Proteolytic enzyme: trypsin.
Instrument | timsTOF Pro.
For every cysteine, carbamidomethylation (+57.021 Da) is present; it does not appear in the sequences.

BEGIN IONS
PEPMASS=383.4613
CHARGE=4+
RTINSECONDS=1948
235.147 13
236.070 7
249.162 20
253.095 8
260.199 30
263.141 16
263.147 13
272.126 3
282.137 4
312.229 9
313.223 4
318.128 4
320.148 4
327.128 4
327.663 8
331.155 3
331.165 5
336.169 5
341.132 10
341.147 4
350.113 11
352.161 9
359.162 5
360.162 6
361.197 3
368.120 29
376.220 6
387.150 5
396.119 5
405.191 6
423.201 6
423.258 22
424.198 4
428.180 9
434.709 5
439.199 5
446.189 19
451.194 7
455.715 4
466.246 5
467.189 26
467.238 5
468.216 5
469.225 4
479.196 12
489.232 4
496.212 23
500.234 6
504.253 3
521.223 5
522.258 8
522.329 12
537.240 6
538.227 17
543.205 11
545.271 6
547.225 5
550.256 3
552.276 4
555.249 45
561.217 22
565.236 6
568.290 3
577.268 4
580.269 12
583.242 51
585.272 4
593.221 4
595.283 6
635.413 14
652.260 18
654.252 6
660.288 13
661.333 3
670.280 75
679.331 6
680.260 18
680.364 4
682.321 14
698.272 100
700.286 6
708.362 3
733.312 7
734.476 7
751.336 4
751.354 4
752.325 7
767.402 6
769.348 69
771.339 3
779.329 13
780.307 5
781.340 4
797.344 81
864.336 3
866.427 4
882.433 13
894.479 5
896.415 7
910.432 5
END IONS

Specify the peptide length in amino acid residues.
Peptide length = 13 residues.

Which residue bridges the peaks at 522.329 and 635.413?
The step is 113.084; leucine or isoleucine (L/I) has residue mass 113.084 and matches it.

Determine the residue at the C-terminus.
Lysine (K)

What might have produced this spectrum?
VDSKDDHVIVYLK (very high, 98%)

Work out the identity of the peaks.
b7 (797.344); a7 (769.348); y2 (260.199); y3 (423.258); y5 (635.413); b6 (660.288); b7-H2O (779.329); y4 (522.329); b8 (896.415); y6 (734.476); b7-NH3 (780.307)